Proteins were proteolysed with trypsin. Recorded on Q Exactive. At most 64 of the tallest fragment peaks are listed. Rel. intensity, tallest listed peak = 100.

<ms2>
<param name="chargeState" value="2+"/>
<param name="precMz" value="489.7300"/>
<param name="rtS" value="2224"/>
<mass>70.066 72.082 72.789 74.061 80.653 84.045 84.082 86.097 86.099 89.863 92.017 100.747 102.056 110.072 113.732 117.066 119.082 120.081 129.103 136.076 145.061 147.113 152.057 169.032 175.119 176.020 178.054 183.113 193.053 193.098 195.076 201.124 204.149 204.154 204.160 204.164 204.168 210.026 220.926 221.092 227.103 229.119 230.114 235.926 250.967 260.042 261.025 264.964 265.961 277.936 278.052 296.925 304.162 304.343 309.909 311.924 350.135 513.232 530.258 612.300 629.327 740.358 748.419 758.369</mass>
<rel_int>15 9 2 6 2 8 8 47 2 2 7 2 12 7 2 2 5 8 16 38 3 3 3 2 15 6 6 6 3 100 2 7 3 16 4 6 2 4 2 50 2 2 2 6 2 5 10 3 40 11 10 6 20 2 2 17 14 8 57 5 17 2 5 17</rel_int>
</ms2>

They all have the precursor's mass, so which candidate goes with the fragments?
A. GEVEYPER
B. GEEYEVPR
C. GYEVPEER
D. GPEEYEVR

Choice C, GYEVPEER.

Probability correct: 0.98
Ion assignments: 175.119 -> y1, 304.162 -> y2, 530.258 -> y4, 629.327 -> y5, 758.369 -> y6, 221.092 -> b2, 350.135 -> b3, 513.232 -> y4-NH3, 612.300 -> y5-NH3, 740.358 -> y6-H2O, 193.098 -> a2, 201.124 -> EV-CO internal, 227.103 -> PE internal, 229.119 -> EV internal, 70.066 -> imm P, 72.082 -> imm V, 84.045 -> imm E-H2O, 102.056 -> imm E, 136.076 -> imm Y